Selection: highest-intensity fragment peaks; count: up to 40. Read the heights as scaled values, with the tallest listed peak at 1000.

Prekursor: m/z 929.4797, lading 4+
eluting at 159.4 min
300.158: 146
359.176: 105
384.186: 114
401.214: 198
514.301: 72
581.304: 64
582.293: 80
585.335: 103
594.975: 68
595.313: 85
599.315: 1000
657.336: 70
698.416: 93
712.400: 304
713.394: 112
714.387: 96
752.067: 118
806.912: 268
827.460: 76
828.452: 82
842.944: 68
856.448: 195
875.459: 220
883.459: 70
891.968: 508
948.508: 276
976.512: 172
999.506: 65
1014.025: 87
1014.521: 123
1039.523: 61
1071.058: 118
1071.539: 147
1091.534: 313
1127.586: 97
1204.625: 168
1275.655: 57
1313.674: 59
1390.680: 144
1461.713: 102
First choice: GSAK[+57.0215]LALEGDKGELGEVAIMNLADALDTYIPTPER
Match probability: 0.60
Not ruled out: [+57.0215]-GSAKLALEGDKGELGEVAIMNLADALDTYIPTPER (0.10); anything else (0.30)
The fragments leave the site open.
Neutral mass: 3713.890 Da
Explained peaks for the first candidate:
* 300.158 = y5^2
* 359.176 = int. IMN
* 384.186 = b4-17
* 401.214 = b4
* 514.301 = b5
* 581.304 = y5-18
* 582.293 = y5-17
* 585.335 = b6
* 594.975 = b18^3
* 595.313 = b18^3 13C
* 599.315 = y5
* 657.336 = b13^2
* 698.416 = b7
* 712.400 = y6
* 752.067 = b22^3
* 806.912 = b16^2
* 827.460 = b8
* 856.448 = b17^2
* 875.459 = y7
* 883.459 = b18-17^2
* 891.968 = b18^2
* 948.508 = b19^2
* 976.512 = y8
* 999.506 = b10
* 1014.025 = b20^2
* 1014.521 = b20^2 13C
* 1039.523 = b30^3
* 1071.058 = b21^2
* 1091.534 = y9
* 1127.586 = b11
* 1204.625 = y10
* 1275.655 = y11
* 1313.674 = b13
* 1390.680 = y12
* 1461.713 = y13

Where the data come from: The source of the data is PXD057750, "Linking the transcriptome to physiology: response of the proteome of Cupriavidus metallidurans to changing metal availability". Sample organism: Cupriavidus metallidurans CH34. Conditions of this sample: medium: Tris-buffered mineral salt medium with sodium gluconate. Proteins were proteolysed with trypsin. Instrument used: Orbitrap Exploris 480. Fragmentation used: HCD.